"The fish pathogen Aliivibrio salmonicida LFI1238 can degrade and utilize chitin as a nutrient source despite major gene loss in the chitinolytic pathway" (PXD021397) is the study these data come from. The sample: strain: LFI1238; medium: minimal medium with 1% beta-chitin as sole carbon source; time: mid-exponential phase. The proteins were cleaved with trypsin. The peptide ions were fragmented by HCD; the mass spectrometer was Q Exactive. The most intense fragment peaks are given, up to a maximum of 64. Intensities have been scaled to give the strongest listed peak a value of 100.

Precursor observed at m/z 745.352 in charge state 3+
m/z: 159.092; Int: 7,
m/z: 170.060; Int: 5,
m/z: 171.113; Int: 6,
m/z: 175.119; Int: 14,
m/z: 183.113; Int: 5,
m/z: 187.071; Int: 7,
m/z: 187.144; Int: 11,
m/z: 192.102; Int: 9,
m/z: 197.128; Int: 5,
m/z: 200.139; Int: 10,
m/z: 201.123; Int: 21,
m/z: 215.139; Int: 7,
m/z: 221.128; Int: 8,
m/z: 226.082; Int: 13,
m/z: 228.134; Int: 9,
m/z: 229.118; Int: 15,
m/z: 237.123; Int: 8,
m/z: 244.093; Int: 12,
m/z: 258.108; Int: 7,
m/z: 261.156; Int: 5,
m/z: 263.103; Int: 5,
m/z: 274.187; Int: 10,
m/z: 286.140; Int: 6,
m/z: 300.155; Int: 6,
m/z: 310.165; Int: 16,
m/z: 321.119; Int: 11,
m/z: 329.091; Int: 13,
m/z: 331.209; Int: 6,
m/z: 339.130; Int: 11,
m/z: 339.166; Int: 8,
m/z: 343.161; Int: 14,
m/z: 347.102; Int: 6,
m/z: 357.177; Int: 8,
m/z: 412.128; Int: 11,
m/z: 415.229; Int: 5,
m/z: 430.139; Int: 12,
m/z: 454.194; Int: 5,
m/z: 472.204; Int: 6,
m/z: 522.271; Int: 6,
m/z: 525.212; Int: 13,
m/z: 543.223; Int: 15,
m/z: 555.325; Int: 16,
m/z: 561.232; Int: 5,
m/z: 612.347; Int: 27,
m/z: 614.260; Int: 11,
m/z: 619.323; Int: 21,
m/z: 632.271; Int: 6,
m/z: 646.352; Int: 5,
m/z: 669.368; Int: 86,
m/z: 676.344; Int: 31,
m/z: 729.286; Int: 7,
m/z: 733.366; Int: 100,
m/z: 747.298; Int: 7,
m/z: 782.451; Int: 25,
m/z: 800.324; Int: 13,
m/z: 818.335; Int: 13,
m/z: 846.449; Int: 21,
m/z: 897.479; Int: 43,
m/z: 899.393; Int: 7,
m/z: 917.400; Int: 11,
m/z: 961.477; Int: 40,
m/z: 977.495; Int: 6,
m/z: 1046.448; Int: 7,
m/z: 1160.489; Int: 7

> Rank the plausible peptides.
#1 EGC[+57.0215]TLADAVENIDIGGPTM[+15.9949]VR (firm)

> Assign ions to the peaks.
171.113 (internal-AV); 175.119 (y1); 187.071 (b2); 187.144 (internal-TL-CO); 197.128 (internal-TL-H2O); 200.139 (internal-NI-CO); 201.123 (internal-VE-CO); 215.139 (internal-TL); 226.082 (internal-EN-H2O); 228.134 (internal-NI); 229.118 (internal-VE); 244.093 (internal-EN); 258.108 (internal-ADA); 274.187 (y2); 286.140 (internal-DAV); 300.155 (internal-LAD); 310.165 (y5 2+); 329.091 (b3-H2O); 339.166 (internal-ENI-H2O); 343.161 (internal-VEN); 347.102 (b3); 357.177 (internal-ENI); 430.139 (b4-H2O); 472.204 (internal-ENID); 522.271 (y4); 543.223 (b5-H2O); 555.325 (y5-CH4SO); 561.232 (b5); 612.347 (y6-CH4SO); 614.260 (b6-H2O); 619.323 (y5); 632.271 (b6); 669.368 (y7-CH4SO); 676.344 (y6); 729.286 (b7-H2O); 733.366 (y7); 747.298 (b7); 782.451 (y8-CH4SO); 800.324 (b8-H2O); 818.335 (b8); 846.449 (y8); 897.479 (y9-CH4SO); 899.393 (b9-H2O); 917.400 (b9); 961.477 (y9); 1046.448 (b10); 1160.489 (b11)